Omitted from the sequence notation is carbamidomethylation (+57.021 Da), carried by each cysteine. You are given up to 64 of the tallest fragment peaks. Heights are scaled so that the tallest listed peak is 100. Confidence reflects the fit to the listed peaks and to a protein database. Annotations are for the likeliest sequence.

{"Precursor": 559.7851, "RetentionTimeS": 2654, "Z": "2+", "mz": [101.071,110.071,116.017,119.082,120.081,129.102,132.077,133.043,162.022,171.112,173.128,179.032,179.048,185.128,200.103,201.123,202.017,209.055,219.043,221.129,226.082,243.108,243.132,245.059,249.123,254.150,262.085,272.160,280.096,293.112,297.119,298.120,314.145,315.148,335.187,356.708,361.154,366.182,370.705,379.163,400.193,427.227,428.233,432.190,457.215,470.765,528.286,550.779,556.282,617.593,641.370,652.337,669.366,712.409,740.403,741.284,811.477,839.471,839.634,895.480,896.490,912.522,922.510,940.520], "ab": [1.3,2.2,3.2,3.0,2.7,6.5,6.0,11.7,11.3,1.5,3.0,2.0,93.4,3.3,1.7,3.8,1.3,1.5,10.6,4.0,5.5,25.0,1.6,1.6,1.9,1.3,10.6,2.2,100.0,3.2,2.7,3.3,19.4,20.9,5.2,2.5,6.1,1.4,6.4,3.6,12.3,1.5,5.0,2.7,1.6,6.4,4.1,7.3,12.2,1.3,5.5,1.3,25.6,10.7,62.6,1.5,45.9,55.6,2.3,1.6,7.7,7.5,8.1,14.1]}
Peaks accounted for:
mz,ion
179.048,y1+ +C
280.096,y2+ +T
379.163,y3+ +V
400.193,b3+ +RQD
457.215,b4+ +G
556.282,b5+ +V
669.366,b6+ +L
335.187,b6++
740.403,b7+ +A
370.705,b7++
839.471,b8+ +V
940.520,b9+ +T
470.765,b9++
262.085,y2-H2O+
361.154,y3-H2O+
432.190,y4-H2O+
652.337,b6-NH3+
922.510,b9-H2O+
528.286,a5+
641.370,a6+
712.409,a7+
811.477,a8+
912.522,a9+
550.779,parent-H2O++
171.112,int. AV
173.128,int. VT-CO
185.128,int. LA
201.123,int. VT
254.150,int. AVT-H2O
272.160,int. AVT
101.071,Q immonium
133.043,C(cam) immonium
Plausible peptides:
1) RQDGVLAVTC, 0.99
Mods: only the fixed ones
Molecular formula: C45H79N15O16S
Precursor error: +0.6 ppm
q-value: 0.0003
Protein match: Acyl-coenzyme A thioesterase 8 (ACOT8, O14734)
Organism: Homo sapiens
Termini: one end was not made by the enzyme
Stretches of unproven order: R1-D3

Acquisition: Species: Homo sapiens. Experimental condition: material: prefrontal cortex, sarkosyl-insoluble filament extract; clinical group: FTLD-TDP type C; extract: sarkosyl-insoluble, chymotrypsin digest; fraction: 1. Protein digestion was performed with chymotrypsin. Fragmentation was carried out by HCD, with Q Exactive Plus as the instrument.